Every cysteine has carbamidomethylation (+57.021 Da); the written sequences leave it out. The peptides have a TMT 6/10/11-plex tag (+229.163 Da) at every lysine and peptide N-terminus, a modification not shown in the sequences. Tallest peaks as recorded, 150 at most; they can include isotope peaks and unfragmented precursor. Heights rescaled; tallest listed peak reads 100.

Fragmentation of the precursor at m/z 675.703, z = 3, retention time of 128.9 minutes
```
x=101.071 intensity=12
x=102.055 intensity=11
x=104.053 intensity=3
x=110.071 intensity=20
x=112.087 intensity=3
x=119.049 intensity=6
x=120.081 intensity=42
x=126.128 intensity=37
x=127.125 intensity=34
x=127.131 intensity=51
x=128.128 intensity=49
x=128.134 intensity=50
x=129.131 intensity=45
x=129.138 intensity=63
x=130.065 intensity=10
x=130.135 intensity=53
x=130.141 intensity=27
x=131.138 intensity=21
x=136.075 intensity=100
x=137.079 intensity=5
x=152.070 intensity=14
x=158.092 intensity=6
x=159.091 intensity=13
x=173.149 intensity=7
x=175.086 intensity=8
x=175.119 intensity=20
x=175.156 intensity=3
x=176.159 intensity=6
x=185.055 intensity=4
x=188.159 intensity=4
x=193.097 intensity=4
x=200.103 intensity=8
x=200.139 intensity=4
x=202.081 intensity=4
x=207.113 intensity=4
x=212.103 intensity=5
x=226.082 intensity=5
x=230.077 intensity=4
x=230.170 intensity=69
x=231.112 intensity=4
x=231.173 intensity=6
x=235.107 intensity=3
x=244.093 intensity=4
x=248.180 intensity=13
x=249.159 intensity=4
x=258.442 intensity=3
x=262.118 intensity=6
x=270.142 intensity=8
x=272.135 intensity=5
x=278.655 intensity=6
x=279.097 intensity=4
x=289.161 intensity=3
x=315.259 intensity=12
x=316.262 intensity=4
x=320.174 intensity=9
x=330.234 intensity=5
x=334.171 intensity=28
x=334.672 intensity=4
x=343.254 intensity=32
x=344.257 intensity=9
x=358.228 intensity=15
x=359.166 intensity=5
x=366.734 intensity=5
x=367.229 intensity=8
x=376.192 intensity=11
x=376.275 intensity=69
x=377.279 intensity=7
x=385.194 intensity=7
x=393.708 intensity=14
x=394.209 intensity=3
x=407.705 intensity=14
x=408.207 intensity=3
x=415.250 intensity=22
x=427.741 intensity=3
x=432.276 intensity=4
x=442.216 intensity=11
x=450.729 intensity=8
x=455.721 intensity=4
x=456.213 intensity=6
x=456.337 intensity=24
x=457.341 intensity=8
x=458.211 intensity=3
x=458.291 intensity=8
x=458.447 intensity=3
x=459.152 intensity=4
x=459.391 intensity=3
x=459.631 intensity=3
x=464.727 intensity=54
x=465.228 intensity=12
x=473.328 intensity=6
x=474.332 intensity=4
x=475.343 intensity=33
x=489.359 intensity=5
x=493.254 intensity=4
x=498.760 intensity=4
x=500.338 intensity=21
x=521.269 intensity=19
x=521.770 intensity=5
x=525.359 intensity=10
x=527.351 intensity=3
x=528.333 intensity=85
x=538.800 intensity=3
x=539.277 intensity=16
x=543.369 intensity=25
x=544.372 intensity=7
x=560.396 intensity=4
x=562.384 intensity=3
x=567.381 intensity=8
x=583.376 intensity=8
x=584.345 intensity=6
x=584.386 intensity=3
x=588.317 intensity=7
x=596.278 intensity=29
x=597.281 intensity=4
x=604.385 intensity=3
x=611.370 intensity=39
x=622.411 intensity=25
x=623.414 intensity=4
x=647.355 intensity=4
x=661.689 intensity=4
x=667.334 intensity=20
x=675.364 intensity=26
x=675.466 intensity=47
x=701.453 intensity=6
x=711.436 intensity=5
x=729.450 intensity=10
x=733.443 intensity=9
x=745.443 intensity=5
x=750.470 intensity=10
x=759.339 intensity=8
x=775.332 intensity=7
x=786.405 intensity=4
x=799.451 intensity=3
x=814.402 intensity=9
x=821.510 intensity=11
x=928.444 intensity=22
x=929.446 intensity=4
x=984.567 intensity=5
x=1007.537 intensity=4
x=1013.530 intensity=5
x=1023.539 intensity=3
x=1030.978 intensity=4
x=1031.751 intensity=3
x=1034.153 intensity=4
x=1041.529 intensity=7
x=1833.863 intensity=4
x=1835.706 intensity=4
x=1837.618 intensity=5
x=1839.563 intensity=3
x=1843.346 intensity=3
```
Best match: HGDQFNLYAQFVK
Probability: 99%
Runners-up: -
Modifications: only the fixed ones
Elemental formula: C89[13C]8H143N21[15N]2O24
Calculated monoisotopic mass: 2024.0885 Da
Marked peaks: y1 = 376.275 | y2 = 475.343 | y3 = 622.411 | y4 = 750.470 | y5 = 821.510 | y6 = 984.567 | b1 = 367.229 | b3 = 539.277 | b3(2+) = 270.142 | b4 = 667.334 | b4(2+) = 334.171 | b5 = 814.402 | b5(2+) = 407.705 | b6 = 928.444 | b6(2+) = 464.727 | b7 = 1041.529 | b7(2+) = 521.269 | y4-NH3 = 733.443 | b6-H2O(2+) = 455.721 | b6-NH3(2+) = 456.213 | a5 = 786.405 | a7 = 1013.530 | AQ internal = 200.103 | YA-CO internal = 207.113 | YA internal = 235.107 | DQ internal = 244.093 | FN internal = 262.118 | imm Q = 101.071 | imm H = 110.071 | imm F = 120.081 | imm Y = 136.075 | intact tag = 230.170 | reporter = 126.128 | reporter = 127.125 | reporter = 127.131 | reporter = 128.128 | reporter = 128.134 | reporter = 129.131 | reporter = 129.138 | reporter = 130.135 | reporter = 130.141 | reporter = 131.138 | imm Y isotope = 137.079 | intact tag isotope = 231.173 | b4(2+) isotope = 334.672 | y1 isotope = 377.279 | b5(2+) isotope = 408.207 | b6(2+) isotope = 465.228 | b7(2+) isotope = 521.770 | y3 isotope = 623.414 | b6 isotope = 929.446

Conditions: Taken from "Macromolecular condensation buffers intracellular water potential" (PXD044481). Sample species: Mus musculus. Primary mouse lung fibroblasts were adapted for two weeks to different temperatures and medium osmolarities to study proteome and phosphoproteome adaptation to changes in water potential. Ten samples (five conditions in duplicate) were TMT-labelled, pooled and fractionated. Enzymatic digestion was performed using trypsin. Precursors were fragmented using HCD; instrument: Q Exactive.